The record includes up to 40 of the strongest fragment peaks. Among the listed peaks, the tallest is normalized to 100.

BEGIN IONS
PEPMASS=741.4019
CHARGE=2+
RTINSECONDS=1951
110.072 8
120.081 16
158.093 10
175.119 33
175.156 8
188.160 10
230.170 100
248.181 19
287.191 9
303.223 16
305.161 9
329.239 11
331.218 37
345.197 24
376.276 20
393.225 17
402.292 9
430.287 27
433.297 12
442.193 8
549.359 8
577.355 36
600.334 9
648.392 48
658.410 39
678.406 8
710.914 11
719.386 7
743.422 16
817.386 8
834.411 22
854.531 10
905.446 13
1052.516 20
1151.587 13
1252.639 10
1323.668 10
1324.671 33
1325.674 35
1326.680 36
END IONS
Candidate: (tmt)-TVFAPTNEAFR
Match confidence: 0.99
Competing matches: none close
Mods: a TMT 6/10/11-plex tag on the N-terminus
Chemical formula: C65[13C]4H105N16[15N]O19
Bond coverage: 6 of 10
Specificity: one end was not made by the enzyme
Residues whose order the peaks leave open: P5-E8, A9-F10
Fragment assignments: y1 (175.119), y3 (393.225), y7 (834.411), y8 (905.446), y9 (1052.516), y10 (1151.587), b1 (331.218), b2 (430.287), b3 (577.355), b4 (648.392), y1-NH3 (158.093), y2-NH3 (305.161), y7-NH3 (817.386), a1 (303.223), a2 (402.292), a3 (549.359), internal PTNE (442.193), F immonium (120.081), tag ion (230.170)

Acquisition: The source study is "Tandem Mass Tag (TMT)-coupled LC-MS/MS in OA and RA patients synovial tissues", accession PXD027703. Material from Homo sapiens was analysed. The sample: run type: fraction series; material: synovial tissue; mixed groups: rheumatoid arthritis pools and osteoarthritis pools; extract: high pH reversed-phase peptide fraction. Enzyme: trypsin. Acquired on Q Exactive with HCD.